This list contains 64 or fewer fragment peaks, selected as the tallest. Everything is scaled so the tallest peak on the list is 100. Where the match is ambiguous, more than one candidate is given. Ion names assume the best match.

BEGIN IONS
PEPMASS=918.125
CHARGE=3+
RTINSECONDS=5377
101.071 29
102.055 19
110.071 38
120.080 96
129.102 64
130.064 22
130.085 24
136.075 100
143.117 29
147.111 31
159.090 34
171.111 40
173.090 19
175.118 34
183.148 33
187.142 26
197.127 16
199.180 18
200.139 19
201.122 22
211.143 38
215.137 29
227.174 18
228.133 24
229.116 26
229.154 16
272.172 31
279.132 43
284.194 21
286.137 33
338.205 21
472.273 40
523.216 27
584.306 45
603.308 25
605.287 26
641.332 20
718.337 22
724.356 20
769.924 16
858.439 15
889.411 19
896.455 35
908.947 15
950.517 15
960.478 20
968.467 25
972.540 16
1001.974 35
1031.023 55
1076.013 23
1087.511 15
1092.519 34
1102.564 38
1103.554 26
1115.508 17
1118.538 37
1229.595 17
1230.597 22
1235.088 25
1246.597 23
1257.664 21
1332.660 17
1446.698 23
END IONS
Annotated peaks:
101.071	Q immonium
120.080	F immonium
129.102	y1-18
130.085	y1-17
143.117	a2
147.111	y1
171.111	b2
284.194	b3
286.137	int LGD
472.273	y4
603.308	y5
718.337	y6
960.478	y7
1092.519	y19^2
1118.538	y9
1235.088	y22^2
1246.597	y10
1446.698	y12
Suggested sequence: GLLGDLSSFSTDLTVQSAK(+114.04)DMPLDK
Assignment confidence: 0.90
PTMs: a diglycine remnant of ubiquitin on K19
Elemental formula: C118H194N30O43S
Calculated mass: 2751.3637 Da
Explained intensity: 33%
Bond coverage: 11 of 24
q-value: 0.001
Neutral mass: 2751.353 Da
Order not fixed by the main ion series: G1-L2, G4-L6, S7-L13, T14-V15, S17-A18, P22-D24

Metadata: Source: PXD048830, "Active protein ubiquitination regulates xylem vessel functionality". This one is from Arabidopsis thaliana. Sample details: material: seedling; treatment: dexamethasone (DEX); dose: 10 uM; time: 6 h; medium: Murashige and Skoog medium; extract: ubiquitin remnant (K-ε-GG) peptide immunoprecipitation. Protease: trypsin. The mass spectrometer used was Q Exactive Plus, with HCD as the fragmentation method.